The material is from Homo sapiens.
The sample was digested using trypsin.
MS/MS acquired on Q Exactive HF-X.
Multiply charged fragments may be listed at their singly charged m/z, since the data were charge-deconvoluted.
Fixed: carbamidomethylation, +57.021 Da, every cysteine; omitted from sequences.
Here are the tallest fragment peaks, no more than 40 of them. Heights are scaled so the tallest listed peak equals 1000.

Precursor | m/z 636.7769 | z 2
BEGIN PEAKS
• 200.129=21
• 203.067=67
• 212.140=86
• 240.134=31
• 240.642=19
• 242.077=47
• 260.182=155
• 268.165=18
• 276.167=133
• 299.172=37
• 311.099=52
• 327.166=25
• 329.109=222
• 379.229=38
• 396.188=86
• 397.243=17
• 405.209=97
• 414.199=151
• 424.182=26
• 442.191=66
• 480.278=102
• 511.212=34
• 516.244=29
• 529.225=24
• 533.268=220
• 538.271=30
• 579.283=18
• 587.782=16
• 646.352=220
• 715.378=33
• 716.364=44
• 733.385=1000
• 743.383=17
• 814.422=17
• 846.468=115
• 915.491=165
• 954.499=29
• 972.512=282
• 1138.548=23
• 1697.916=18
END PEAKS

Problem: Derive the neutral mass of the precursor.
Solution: The m/z less the proton mass (1.00728), all multiplied by 2, is 1271.539 Da.

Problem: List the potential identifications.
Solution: DSGS(+79.97)ISLQETR [very high, 99%]

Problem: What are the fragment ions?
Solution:
* 203.067 = b2
* 242.077 = b3-H2O
* 276.167 = y2
* 329.109 = b4-H3PO4
* 405.209 = y3
* 442.191 = b5-H3PO4
* 516.244 = y4-NH3
* 529.225 = b6-H3PO4
* 533.268 = y4
* 646.352 = y5
* 715.378 = y6-H2O
* 716.364 = y6-NH3
* 733.385 = y6
* 846.468 = y7
* 915.491 = y8-H3PO4
* 972.512 = y9-H3PO4

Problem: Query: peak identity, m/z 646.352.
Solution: Identity of m/z 646.352: y5 - the last 5 residues (LQETR), charge 1+.

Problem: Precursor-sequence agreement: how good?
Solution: Theory gives m/z 636.7770; the error is then -0.2 ppm.

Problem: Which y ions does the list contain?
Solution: y2, y3, y4, y5, y6 and y7.